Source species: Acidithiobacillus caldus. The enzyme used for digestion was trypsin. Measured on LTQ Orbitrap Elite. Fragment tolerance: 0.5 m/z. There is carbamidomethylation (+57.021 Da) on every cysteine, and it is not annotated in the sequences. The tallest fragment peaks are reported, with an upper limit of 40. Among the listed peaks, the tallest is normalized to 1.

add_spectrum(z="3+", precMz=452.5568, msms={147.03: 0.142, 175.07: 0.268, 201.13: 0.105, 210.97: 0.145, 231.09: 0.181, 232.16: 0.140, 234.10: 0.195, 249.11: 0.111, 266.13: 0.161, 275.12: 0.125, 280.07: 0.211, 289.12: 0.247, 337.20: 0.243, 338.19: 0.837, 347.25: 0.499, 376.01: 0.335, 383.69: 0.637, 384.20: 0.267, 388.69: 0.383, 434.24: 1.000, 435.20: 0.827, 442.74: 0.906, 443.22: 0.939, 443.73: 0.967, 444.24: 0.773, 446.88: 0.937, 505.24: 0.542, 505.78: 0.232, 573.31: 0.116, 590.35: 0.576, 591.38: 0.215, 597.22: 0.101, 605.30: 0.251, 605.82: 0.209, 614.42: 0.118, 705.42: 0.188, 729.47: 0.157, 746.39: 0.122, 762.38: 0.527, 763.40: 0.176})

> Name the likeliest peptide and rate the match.
KHAEQGDQDLSK
Posterior probability: 0.99

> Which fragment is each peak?
y1 +K 147.03
y2 +S 234.10
y3 +L 347.25
y5 +QD 590.35
y6 +D 705.42
y7 +G 762.38
y11++ 614.42
b2 +KH 266.13
b3 +A 337.20
b7++ 383.69
b9++ +QD 505.24
y5-NH3 573.31
b2-NH3 249.11
b11++ or y11-H2O++ 605.30
precursor-H2O+++ 446.88
y5 isotope 591.38
y7 isotope 763.40

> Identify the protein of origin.
Ubiquinone biosynthesis O-methyltransferase (ubiG, A0A1E7YLC7), residues 100 to 111.